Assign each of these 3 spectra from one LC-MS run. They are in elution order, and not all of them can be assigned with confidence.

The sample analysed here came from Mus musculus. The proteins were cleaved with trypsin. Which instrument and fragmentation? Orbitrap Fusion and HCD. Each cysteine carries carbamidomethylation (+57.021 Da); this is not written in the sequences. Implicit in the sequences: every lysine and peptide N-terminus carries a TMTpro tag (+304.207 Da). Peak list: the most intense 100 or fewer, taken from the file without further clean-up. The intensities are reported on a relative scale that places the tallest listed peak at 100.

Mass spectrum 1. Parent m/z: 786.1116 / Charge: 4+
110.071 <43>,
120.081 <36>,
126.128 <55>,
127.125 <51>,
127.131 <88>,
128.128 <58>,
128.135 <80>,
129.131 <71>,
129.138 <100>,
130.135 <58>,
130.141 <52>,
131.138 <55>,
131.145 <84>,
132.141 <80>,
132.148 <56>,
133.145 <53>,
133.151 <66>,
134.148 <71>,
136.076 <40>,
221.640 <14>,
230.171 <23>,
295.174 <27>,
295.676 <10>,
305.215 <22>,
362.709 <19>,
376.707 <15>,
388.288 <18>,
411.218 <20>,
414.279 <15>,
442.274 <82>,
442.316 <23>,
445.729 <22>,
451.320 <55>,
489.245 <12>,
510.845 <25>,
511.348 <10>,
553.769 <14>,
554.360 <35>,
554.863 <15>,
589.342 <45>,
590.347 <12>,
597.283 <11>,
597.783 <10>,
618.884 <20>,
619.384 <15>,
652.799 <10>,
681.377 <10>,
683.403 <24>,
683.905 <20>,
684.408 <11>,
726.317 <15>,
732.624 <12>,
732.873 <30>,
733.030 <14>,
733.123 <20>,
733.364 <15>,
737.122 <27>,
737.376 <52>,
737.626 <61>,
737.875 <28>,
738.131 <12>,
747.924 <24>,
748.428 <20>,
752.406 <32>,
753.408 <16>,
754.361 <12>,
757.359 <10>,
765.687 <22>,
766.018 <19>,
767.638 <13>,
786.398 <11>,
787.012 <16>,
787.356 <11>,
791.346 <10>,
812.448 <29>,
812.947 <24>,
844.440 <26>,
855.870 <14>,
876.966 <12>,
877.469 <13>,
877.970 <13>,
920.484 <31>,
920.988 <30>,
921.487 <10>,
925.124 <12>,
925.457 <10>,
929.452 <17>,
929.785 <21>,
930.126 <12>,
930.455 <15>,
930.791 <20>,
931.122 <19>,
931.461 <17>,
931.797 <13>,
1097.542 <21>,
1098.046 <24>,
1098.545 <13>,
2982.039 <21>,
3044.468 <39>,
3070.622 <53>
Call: HFYS[Phospho]S[Phospho]SESEEEEESHKK, low, 55% or HFYS[Phospho]SS[Phospho]ESEEEEESHKK, low, 40%
Fragment matches for the first candidate: imm. H (110.071) | imm. F (120.081) | reporter ion (126.128) | reporter ion (127.125) | reporter ion (127.131) | reporter ion (128.128) | reporter ion (128.135) | reporter ion (129.131) | reporter ion (129.138) | reporter ion (130.135) | reporter ion (130.141) | reporter ion (131.138) | reporter ion (131.145) | reporter ion (132.141) | reporter ion (132.148) | reporter ion (133.145) | reporter ion (133.151) | reporter ion (134.148) | imm. Y (136.076) | b1²⁺ (221.640) | b2²⁺ (295.174) | b2²⁺ M+1 (295.676) | whole tag (305.215) | b3²⁺ (376.707) | b4-H3PO4²⁺ (411.218) | a1 (414.279) | b1 (442.274) | y2²⁺ (442.316) | y1 (451.320) | y3²⁺ (510.845) | y3²⁺ M+1 (511.348) | y4²⁺ (554.360) | y4²⁺ M+1 (554.863) | b2 (589.342) | b2 M+1 (590.347) | y5²⁺ (618.884) | y5²⁺ M+1 (619.384) | y6²⁺ (683.403) | y6²⁺ M+1 (683.905) | y6²⁺ M+2 (684.408) | y7²⁺ (747.924) | y7²⁺ M+1 (748.428) | b3 (752.406) | b3 M+1 (753.408) | y8²⁺ (812.448) | y8²⁺ M+1 (812.947) | y9²⁺ (876.966) | y9²⁺ M+1 (877.469) | y9²⁺ M+2 (877.970) | y10²⁺ (920.484) | y10²⁺ M+1 (920.988) | y10²⁺ M+2 (921.487)

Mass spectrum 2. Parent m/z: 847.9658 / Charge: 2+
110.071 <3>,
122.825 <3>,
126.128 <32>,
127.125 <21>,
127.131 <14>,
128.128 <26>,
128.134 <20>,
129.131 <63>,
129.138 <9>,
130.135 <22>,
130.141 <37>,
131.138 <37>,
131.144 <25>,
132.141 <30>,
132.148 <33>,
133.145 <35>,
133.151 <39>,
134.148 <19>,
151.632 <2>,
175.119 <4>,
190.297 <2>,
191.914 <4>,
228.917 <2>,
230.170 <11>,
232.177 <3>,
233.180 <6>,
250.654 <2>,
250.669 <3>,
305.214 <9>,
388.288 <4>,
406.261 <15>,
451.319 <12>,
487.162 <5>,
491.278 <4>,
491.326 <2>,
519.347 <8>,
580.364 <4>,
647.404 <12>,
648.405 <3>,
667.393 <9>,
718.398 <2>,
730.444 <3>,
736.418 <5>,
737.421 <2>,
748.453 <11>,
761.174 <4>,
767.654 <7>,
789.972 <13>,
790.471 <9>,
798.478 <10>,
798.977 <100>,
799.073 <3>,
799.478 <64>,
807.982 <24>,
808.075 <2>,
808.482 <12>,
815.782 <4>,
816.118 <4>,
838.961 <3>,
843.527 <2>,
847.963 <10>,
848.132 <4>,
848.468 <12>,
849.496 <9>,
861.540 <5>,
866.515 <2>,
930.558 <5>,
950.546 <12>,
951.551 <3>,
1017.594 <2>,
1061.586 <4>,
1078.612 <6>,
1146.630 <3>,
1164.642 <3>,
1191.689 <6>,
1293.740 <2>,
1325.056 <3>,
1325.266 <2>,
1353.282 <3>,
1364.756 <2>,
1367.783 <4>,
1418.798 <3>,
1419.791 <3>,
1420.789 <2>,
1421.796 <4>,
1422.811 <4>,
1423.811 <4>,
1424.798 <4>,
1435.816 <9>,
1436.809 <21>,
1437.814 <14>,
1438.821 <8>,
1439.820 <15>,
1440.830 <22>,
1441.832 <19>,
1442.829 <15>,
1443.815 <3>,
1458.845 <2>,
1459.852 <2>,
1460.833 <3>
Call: TLQTLS[Phospho]SEK, very high, 99%
Molecular formula: C58[13C]14H126N13[15N]4O26P
Calculated mass: 1693.9149 Da
Fragment matches: reporter ion (126.128) | reporter ion (127.125) | reporter ion (127.131) | reporter ion (128.128) | reporter ion (128.134) | reporter ion (129.131) | reporter ion (129.138) | reporter ion (130.135) | reporter ion (130.141) | reporter ion (131.138) | reporter ion (131.144) | reporter ion (132.141) | reporter ion (132.148) | reporter ion (133.145) | reporter ion (133.151) | reporter ion (134.148) | whole tag (305.214) | b1 (406.261) | y1 (451.319) | b2 (519.347) | y2 (580.364) | b3 (647.404) | b3 M+1 (648.405) | y3 (667.393) | b4-H2O (730.444) | y4-H3PO4 (736.418) | y4-H3PO4 M+1 (737.421) | b4 (748.453) | parent-H3PO4²⁺ (798.977) | parent-H3PO4²⁺ M+1 (799.478) | parent-H2O²⁺ (838.961) | b5-H2O (843.527) | parent²⁺ (847.963) | parent²⁺ M+1 (848.468) | b5 (861.540) | b6-H3PO4 (930.558) | y6-H3PO4 (950.546) | y6-H3PO4 M+1 (951.551) | b7-H3PO4 (1017.594) | y7-H3PO4 (1078.612) | b8-H3PO4 (1146.630) | y8-H3PO4 (1191.689)

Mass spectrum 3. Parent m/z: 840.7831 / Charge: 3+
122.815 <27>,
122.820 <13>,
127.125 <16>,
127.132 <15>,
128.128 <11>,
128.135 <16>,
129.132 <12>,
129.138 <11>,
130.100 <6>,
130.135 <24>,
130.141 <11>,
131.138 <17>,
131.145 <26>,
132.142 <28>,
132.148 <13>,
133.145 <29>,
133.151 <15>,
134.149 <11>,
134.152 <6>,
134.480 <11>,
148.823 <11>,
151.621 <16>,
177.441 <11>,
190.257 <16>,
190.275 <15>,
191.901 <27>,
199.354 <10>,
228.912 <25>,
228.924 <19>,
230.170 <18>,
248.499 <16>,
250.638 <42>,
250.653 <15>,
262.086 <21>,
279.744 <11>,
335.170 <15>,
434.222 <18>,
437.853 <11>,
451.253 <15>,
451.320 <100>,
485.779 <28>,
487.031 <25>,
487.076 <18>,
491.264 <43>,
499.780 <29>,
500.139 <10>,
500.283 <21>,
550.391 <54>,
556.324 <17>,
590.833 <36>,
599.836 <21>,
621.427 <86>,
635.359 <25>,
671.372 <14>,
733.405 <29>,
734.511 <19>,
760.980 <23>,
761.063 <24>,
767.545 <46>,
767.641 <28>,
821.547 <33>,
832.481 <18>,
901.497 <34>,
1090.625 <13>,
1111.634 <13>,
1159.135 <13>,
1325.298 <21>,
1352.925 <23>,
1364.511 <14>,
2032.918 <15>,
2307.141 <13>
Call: EVAEVS[Phospho]PLSAANM[Oxidation]SIAVK, very high, 99%
Molecular formula: C94[13C]14H185N22[15N]4O37PS
Calculated mass: 2519.3203 Da
Fragment matches: reporter ion (127.125) | reporter ion (127.132) | reporter ion (128.128) | reporter ion (128.135) | reporter ion (129.132) | reporter ion (129.138) | reporter ion (130.135) | reporter ion (130.141) | reporter ion (131.138) | reporter ion (131.145) | reporter ion (132.142) | reporter ion (132.148) | reporter ion (133.145) | reporter ion (133.151) | reporter ion (134.149) | reporter ion (134.152) | y1 (451.320) | y2 (550.391) | y3 (621.427) | b4 (733.405) | y4 (734.511) | y5 (821.547) | b5 (832.481) | b6-H3PO4 (901.497) | b8-H3PO4 (1111.634)